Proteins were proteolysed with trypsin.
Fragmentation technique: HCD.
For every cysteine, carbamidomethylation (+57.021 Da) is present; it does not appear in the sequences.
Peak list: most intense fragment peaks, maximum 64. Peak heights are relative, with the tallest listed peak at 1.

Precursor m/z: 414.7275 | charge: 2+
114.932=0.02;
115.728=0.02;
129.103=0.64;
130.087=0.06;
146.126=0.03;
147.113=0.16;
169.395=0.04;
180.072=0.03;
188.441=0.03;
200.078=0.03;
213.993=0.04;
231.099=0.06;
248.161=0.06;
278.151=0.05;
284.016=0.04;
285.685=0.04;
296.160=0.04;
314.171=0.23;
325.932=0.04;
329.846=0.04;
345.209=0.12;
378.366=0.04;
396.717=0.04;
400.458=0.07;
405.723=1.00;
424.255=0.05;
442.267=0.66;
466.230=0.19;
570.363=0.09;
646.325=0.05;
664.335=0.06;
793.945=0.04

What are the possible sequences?
EEKPPTK
Certainty: 0.99
Competing matches: none

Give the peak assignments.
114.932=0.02 n/a;
115.728=0.02 n/a;
129.103=0.64 y1-H2O;
130.087=0.06 y1-NH3;
146.126=0.03 n/a;
147.113=0.16 y1;
169.395=0.04 n/a;
180.072=0.03 n/a;
188.441=0.03 n/a;
200.078=0.03 n/a;
213.993=0.04 n/a;
231.099=0.06 a2;
248.161=0.06 y2;
278.151=0.05 internal-PPT-H2O;
284.016=0.04 n/a;
285.685=0.04 y5(2+);
296.160=0.04 internal-PPT;
314.171=0.23 n/a;
325.932=0.04 n/a;
329.846=0.04 n/a;
345.209=0.12 n/a;
378.366=0.04 n/a;
396.717=0.04 n/a;
400.458=0.07 n/a;
405.723=1.00 precursor-H2O(2+);
424.255=0.05 y4-H2O;
442.267=0.66 y4;
466.230=0.19 b4-H2O;
570.363=0.09 y5;
646.325=0.05 n/a;
664.335=0.06 b6-H2O;
793.945=0.04 n/a

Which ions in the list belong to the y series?
y1, y2, y4 and y5.